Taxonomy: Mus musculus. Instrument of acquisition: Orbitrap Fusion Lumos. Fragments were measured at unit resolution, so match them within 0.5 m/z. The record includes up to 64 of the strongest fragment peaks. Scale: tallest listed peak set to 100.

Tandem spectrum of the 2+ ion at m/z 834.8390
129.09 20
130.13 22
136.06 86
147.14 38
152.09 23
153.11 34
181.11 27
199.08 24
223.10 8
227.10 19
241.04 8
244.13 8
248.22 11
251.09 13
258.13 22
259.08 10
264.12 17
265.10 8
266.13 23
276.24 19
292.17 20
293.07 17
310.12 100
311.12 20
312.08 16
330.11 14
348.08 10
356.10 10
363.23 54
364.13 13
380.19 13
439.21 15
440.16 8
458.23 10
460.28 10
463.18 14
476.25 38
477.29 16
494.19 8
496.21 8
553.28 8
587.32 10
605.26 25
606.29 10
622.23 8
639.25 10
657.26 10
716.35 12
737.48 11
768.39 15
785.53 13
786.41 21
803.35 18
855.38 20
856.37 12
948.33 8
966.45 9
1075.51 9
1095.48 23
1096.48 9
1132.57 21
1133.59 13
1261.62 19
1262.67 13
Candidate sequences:
  T(+79.97)PEEGGYSYEISEK (confidence 99%)
Theoretical neutral mass: 1667.6604 Da | Precursor error: +1.8 ppm | Bond coverage: 10 of 13 | Precursor neutral mass: 1667.663 Da | Order not fixed by the main ion series: T1-E3, G6-Y7
Fragment assignments:
* 129.09 = y1-18
* 130.13 = y1-17
* 136.06 = Imm-Y
* 147.14 = y1
* 181.11 = b2-98
* 251.09 = a2
* 258.13 = y2-18
* 276.24 = y2
* 310.12 = b3-98
* 363.23 = y3
* 364.13 = y3 isotope
* 380.19 = a3
* 439.21 = b4-98
* 476.25 = y4
* 477.29 = y4 isotope
* 496.21 = b5-98
* 553.28 = b6-98
* 587.32 = y5-18
* 605.26 = y5
* 606.29 = y5 isotope
* 716.35 = b7-98
* 768.39 = y6
* 803.35 = b8-98
* 855.38 = y7
* 856.37 = y7 isotope
* 966.45 = b9-98
* 1075.51 = y9
* 1095.48 = b10-98
* 1096.48 = b10-98 isotope
* 1132.57 = y10
* 1133.59 = y10 isotope
* 1261.62 = y11
* 1262.67 = y11 isotope